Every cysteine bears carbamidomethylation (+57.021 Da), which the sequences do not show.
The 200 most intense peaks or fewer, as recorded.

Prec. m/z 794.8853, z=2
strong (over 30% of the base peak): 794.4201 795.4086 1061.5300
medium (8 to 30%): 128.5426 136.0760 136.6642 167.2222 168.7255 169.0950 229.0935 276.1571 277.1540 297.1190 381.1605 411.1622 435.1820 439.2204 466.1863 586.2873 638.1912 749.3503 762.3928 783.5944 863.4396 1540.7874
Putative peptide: EANNVAQIYFYEK
Chance of being right: 90%
Modified residues: none
Calculated monoisotopic mass: 1587.7569 Da
Intensity explained: 43%
Measured neutral mass: 1587.756 Da
Marked peaks: immonium Y 136.0760 | internal-NN 229.0935 | y(2) 276.1571 | internal-IY 277.1540 | b(3)-18 297.1190 | b(4)-18 411.1622 | y(3) 439.2204 | y(4) 586.2873 | y(5) 749.3503 | y(8) 1061.5300

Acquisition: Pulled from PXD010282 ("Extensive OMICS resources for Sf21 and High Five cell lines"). Species listed for the study: Spodoptera frugiperda and Trichoplusia ni. Recorded for this sample: strain: High Five; material: cells; extract: tryptic peptides, high pH reversed-phase prefractionated; method: MaxQuant Andromeda peak list, HCD FTMS. Digestion was done with trypsin. The peak lists were processed by MaxQuant, which moves fragments of known charge to their 1+ m/z.